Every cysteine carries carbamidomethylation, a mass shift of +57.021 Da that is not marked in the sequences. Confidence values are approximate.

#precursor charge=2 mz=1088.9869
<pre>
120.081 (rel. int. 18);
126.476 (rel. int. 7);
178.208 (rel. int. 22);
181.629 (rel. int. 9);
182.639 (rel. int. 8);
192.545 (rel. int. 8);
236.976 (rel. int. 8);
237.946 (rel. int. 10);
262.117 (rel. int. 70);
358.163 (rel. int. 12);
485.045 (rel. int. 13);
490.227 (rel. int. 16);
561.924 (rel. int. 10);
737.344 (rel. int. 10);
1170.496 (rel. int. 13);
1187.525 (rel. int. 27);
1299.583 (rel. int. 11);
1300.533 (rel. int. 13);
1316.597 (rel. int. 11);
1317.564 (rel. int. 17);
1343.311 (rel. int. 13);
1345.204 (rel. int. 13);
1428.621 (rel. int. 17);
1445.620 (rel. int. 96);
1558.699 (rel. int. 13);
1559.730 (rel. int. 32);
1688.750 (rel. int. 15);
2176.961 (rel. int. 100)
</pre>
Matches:
1. FNLDEIEENSYREFEDK [90%]
Molecular formula: C95H137N23O36
Calculated mass: 2175.9597 Da
Mass error: -0.2 ppm
Matched intensity: 58%
Bond coverage: 5 of 16
Neutral mass: 2175.959 Da
Order not shown by the fragments: F1-N2, L3-D4, N9-K17
Peaks accounted for: y9 at 1187.525; y11 at 1445.620; y12 at 1558.699; b2 at 262.117; b4 at 490.227; y9-NH3 at 1170.496; precursor at 2176.961; imm F at 120.081

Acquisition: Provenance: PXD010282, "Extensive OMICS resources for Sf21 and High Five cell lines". Organisms in this study: Spodoptera frugiperda and Trichoplusia ni. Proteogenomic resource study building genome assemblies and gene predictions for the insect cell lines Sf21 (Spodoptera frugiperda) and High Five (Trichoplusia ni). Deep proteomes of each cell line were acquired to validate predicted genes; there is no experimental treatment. Recorded for this sample: strain: High Five; material: cells; extract: tryptic peptides, high pH reversed-phase prefractionated; method: MaxQuant Andromeda peak list, HCD FTMS. The digestion used trypsin. Fragment m/z values are singly charged equivalents where a charge could be assigned, and as recorded otherwise.